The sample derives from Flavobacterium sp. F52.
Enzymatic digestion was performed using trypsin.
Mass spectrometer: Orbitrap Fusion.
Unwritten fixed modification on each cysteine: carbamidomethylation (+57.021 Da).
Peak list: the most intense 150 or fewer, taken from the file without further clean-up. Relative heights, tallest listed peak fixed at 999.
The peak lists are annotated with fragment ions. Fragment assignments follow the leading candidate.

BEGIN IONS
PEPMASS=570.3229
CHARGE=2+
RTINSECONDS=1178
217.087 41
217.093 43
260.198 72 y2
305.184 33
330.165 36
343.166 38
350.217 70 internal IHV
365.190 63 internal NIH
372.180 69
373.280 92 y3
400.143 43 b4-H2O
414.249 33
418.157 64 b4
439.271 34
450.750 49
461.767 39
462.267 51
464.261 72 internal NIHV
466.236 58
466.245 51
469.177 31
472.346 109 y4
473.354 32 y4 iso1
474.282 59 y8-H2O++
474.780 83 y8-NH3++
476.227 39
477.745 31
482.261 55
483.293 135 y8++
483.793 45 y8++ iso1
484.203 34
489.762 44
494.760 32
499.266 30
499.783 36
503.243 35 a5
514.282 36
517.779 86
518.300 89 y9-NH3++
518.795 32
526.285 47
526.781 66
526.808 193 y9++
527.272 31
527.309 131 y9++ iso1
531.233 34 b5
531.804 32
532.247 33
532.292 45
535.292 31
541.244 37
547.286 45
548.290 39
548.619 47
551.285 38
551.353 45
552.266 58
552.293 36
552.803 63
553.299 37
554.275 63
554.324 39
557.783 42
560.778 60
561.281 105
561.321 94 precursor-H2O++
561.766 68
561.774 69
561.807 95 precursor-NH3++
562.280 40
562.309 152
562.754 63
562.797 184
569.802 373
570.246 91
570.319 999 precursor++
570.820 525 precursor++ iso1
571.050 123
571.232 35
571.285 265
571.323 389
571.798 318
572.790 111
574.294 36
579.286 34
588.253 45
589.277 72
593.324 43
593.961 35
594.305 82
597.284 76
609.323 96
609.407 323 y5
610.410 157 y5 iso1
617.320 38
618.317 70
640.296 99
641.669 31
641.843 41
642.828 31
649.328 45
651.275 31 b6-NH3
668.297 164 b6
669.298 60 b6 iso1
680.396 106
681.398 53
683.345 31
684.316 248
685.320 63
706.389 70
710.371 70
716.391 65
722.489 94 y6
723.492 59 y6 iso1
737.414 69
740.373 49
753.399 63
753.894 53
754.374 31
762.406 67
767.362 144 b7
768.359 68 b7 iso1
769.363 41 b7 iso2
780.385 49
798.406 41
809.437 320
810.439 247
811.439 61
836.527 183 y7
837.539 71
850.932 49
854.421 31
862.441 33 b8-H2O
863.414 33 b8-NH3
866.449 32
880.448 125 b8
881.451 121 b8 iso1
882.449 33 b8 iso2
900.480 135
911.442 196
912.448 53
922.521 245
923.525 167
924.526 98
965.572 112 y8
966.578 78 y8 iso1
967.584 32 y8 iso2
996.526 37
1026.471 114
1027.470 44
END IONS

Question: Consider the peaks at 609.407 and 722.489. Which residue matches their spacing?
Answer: The gap comes to 113.082. The residue that fits is leucine or isoleucine (L/I), residue mass 113.084.

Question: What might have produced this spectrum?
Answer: SSENIHVIIK
Assignment confidence: 0.99
Probably co-isolated: SEIEELYKK, charge 2, m/z 569.80; its peaks: b3 = 330.165; y4 = 551.353; b5 = 588.253; y5 = 680.396; y6 = 809.437; y7 = 922.521